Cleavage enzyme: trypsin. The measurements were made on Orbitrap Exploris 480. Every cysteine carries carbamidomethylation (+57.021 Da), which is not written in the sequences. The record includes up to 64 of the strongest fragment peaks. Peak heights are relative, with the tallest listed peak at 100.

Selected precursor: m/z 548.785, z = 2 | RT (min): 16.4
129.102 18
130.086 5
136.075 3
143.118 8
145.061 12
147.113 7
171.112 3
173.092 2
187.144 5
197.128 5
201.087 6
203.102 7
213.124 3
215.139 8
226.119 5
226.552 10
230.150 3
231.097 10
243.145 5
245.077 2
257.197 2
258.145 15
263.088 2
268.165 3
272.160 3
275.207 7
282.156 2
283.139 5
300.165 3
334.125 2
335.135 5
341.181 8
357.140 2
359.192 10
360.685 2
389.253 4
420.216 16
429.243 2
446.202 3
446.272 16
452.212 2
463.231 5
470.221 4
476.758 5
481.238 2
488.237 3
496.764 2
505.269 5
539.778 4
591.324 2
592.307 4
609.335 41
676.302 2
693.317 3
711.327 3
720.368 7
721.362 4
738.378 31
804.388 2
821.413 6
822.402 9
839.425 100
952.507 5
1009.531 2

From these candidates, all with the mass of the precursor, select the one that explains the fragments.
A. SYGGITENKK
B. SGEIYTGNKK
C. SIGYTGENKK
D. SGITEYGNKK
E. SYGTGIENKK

It is D, SGITEYGNKK. Matched ions (b and y): 5 for A, 9 for B, 8 for C, 16 for D and 5 for E.

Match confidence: 99%
Annotation:
y7: 839.425
y5: 609.335
y6: 738.378
y1-18: 129.102
y7(2+): 420.216
y4: 446.272
b3: 258.145
b2: 145.061
int TE: 231.097
b4: 359.192
y7-17: 822.402
int IT: 215.139
int GI-28: 143.118
b4-18: 341.181
y6-18: 720.368
int TE-28: 203.102
y1: 147.113
y2: 275.207
y7-18: 821.413
int IT-28: 187.144
y8: 952.507
int IT-18: 197.128
y9(2+): 505.269
y8(2+): 476.758
int NK: 243.145
int YGN: 335.135
int YGNK: 463.231
y1-17: 130.086
precursor-18(2+): 539.778
b5-18: 470.221
y3: 389.253
y5-17: 592.307
a3: 230.150
int GI: 171.112
imm Y: 136.075
int GIT: 272.160
b5: 488.237
int GNK: 300.165
y9: 1009.531
y6-18(2+): 360.685
y2-18: 257.197
y4-17: 429.243